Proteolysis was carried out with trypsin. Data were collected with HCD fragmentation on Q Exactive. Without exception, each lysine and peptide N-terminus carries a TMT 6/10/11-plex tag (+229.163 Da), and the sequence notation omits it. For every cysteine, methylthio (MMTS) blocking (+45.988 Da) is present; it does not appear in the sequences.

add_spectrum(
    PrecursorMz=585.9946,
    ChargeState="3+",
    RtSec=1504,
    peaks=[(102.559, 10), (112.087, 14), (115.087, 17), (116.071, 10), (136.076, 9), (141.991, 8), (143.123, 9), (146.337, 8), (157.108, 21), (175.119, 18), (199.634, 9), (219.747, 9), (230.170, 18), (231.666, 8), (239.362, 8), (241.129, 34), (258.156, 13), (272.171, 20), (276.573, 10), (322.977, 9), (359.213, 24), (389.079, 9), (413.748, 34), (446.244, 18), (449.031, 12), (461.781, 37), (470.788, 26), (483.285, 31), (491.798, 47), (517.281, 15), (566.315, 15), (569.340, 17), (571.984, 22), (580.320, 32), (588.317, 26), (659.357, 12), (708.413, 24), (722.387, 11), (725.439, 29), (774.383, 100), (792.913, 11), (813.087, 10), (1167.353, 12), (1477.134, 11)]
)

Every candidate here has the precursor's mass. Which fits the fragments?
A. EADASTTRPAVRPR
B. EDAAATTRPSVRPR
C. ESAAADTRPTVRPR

Option C.

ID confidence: 0.99
Peak annotations: 112.087 (imm(R-NH3)) | 157.108 (y1-H2O) | 175.119 (y1) | 230.170 (tag ion) | 258.156 (TR internal) | 272.171 (y2) | 359.213 (b1) | 446.244 (b2) | 483.285 (y8-NH3++) | 491.798 (y8++) | 517.281 (b3) | 580.320 (parent-NH3+++) | 588.317 (b4) | 659.357 (b5) | 708.413 (y6-NH3) | 725.439 (y6) | 774.383 (b6)